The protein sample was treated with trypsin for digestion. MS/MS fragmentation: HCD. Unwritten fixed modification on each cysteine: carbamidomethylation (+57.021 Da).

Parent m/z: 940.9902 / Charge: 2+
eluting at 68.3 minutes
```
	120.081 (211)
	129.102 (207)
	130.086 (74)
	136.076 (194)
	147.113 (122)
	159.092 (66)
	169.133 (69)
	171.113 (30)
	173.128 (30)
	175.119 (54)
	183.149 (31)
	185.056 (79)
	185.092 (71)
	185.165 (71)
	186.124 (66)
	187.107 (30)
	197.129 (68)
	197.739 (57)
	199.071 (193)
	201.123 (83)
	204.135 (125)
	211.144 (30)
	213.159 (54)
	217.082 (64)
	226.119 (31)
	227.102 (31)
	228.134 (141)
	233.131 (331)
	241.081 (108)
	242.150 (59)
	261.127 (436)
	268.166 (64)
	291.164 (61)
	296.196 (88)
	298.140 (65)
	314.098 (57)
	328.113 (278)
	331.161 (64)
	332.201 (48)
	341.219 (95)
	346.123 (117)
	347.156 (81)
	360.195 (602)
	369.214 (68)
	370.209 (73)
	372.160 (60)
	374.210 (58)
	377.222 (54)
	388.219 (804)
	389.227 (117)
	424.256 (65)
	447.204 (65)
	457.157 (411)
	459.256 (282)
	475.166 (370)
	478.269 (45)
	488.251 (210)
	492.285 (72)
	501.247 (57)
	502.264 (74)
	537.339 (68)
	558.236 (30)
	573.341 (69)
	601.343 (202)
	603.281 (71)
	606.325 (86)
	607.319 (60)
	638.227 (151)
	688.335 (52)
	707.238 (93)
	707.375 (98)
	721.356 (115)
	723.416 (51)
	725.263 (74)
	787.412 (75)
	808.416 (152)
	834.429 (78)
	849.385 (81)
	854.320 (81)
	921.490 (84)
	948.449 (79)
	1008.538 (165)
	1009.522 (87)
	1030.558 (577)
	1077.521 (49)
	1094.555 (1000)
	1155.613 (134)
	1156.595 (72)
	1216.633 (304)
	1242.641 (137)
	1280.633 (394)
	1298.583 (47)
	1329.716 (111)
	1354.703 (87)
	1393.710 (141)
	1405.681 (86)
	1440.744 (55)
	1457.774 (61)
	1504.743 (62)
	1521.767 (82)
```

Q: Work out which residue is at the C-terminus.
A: Lysine (K)

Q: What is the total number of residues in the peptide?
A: Residues: 15.

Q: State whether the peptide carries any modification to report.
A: Yes. The peptide carries the following: oxidation on M1 and oxidation on M12.

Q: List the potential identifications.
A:
#1 M[+15.9949]LVQLWPYINDM[+15.9949]VVK | very high, 99%

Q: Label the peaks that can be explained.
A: 129.102 -> y1-H2O; 130.086 -> y1-NH3; 136.076 -> imm Y; 147.113 -> y1; 159.092 -> imm W; 197.129 -> b2-CH4SO; 233.131 -> a2; 261.127 -> b2; 296.196 -> b3-CH4SO; 332.201 -> a3; 341.219 -> internal LVQ; 360.195 -> b3; 374.210 -> internal PYI; 424.256 -> b4-CH4SO; 447.204 -> internal WPY; 488.251 -> b4; 492.285 -> y4; 537.339 -> b5-CH4SO; 573.341 -> a5; 601.343 -> b5; 603.281 -> internal PYIND; 607.319 -> y5; 721.356 -> y6; 723.416 -> b6-CH4SO; 787.412 -> b6; 834.429 -> y7; 1030.558 -> y9-CH4SO; 1077.521 -> y9-NH3; 1094.555 -> y9; 1216.633 -> y10-CH4SO; 1280.633 -> y10; 1329.716 -> y11-CH4SO; 1393.710 -> y11; 1457.774 -> y12-CH4SO; 1504.743 -> y12-NH3; 1521.767 -> y12